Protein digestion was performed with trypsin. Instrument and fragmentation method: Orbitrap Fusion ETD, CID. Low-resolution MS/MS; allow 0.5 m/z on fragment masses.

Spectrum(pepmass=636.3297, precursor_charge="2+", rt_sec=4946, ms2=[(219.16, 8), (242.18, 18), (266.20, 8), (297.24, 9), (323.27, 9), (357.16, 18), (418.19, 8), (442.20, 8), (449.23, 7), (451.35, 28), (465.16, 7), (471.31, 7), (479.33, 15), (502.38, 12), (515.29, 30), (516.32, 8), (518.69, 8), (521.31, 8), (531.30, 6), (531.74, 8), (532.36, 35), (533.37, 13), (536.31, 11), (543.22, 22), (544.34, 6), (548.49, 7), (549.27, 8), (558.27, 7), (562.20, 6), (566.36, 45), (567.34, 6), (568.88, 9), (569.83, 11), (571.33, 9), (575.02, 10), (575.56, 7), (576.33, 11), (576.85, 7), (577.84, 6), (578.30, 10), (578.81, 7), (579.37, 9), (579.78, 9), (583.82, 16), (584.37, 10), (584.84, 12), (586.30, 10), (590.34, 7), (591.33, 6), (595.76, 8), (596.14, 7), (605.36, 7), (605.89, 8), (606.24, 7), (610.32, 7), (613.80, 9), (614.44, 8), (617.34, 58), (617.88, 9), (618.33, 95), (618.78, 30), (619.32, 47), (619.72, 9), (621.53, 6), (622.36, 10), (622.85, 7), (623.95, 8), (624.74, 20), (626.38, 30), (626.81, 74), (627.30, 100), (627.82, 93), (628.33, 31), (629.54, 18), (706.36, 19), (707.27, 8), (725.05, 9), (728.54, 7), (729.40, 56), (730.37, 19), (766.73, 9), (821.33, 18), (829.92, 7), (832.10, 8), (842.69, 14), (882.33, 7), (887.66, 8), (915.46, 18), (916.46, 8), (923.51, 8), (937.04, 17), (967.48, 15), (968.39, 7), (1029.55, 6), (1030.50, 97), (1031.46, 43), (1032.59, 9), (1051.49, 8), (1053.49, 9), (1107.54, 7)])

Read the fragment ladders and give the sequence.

Precursor neutral mass is 1270.645 Da (m/z 636.3297, charge state 2+).

The y-ion series, read from the C-terminus, with a start of 19.018 (water plus a proton):
y1 451.35: +432.33 = K(+304.21)
y2 566.36: +115.01 = D
y3 729.40: +163.04 = Y
y4 915.46: +186.06 = W
y5 1030.50: +115.04 = D
Remaining mass between the last y ion and MH+: 241.15 = maybe L/I + Q; order not shown

b fragments, read from the N-terminus, starting with one proton (1.007):
b2 242.18: +241.17 = maybe L/I + Q; order not shown
b3 357.16: +114.98 = D
b4 543.22: +186.06 = W
b5 706.36: +163.14 = Y
b6 821.33: +114.97 = D
How far from the last b ion to MH+ minus water? 432.31 = K(+304.21)

Result: <241.17>DWYDK(itraq8), incomplete where a mass is shown.

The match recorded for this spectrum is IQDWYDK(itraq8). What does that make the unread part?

The gap of 241.17 is IQ, calculated 241.143.
The whole peptide comes to 1270.650 Da, against 1270.645 measured.

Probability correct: 99%
Assignments:
- y1, 451.35
- y2, 566.36
- y3, 729.40
- y4, 915.46
- y5, 1030.50
- y6²⁺, 579.78
- b2, 242.18
- b3, 357.16
- b4, 543.22
- b5, 706.36
- b6, 821.33
- y2-NH3, 549.27
- precursor-H2O²⁺, 627.30
- b4 isotope, 544.34
- y2 isotope, 567.34
- b5 isotope, 707.27
- y3 isotope, 730.37
- y4 isotope, 916.46
- y5 isotope, 1031.46